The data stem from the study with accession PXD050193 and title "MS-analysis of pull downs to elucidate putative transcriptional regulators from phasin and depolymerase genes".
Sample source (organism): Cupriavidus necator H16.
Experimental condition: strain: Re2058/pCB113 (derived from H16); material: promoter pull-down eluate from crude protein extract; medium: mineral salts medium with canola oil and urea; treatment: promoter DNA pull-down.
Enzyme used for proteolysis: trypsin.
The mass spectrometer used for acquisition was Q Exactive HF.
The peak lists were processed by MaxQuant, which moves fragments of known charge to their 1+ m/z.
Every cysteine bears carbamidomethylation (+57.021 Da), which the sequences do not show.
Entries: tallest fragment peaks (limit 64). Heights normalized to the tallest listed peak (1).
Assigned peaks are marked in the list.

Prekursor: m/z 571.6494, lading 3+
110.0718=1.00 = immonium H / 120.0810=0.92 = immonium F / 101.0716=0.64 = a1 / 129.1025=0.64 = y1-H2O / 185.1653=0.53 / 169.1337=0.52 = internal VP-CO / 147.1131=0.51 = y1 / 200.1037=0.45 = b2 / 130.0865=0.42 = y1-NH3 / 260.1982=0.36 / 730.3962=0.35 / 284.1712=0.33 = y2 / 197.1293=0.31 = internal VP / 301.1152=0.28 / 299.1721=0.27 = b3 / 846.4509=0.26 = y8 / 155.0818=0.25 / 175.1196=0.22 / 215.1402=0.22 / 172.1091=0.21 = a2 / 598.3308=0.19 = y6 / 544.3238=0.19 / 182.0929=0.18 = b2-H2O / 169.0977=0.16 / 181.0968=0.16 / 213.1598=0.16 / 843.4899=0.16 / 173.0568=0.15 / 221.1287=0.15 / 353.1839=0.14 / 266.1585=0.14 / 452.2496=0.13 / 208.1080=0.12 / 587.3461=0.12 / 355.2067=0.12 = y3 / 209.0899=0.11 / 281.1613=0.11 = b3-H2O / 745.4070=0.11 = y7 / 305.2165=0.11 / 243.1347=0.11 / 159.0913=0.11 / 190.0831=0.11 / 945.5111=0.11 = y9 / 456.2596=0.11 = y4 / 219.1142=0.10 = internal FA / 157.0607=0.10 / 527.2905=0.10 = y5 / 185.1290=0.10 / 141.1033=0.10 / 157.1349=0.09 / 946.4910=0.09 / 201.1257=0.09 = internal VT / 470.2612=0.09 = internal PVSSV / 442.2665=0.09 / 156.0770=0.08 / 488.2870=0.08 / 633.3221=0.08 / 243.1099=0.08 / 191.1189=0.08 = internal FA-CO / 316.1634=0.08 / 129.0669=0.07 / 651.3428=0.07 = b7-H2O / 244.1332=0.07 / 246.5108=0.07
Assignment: QAVPVSSVVTFAATAHK (almost certain, 99%)
Formula: C77H125N21O23
Theoretical neutral mass: 1711.9257 Da
Error: +0.4 ppm
Share of listed intensity explained: 58%
Bonds covered: 11 of 16
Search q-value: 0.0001
From protein: Lipoprotein transmembrane (H16_A1108, Q0KCM2)
Precursor neutral mass: 1711.926 Da